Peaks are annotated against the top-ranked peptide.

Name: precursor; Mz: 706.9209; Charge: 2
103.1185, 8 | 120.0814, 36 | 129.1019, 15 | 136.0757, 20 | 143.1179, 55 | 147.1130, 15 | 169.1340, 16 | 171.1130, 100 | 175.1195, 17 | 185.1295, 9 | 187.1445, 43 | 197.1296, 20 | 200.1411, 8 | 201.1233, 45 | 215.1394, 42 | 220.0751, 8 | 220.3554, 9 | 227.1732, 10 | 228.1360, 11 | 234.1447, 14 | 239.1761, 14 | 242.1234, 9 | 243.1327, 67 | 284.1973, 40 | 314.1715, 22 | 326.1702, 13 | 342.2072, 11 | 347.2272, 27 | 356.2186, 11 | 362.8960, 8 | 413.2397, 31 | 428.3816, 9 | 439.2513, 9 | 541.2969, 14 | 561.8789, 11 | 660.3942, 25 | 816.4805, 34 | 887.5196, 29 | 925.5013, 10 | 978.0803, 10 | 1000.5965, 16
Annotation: nothing assigned
Proposed peptide: not identified
Precursor neutral mass: 1411.827 Da

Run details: Sampled organism(s): Bacillus subtilis subsp. subtilis str. 168. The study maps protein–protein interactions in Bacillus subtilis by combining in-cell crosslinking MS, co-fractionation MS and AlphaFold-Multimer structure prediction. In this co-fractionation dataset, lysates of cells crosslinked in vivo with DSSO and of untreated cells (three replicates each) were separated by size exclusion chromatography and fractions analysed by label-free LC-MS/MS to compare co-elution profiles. Digestion of the proteins employed trypsin. Analysis was carried out on Q Exactive.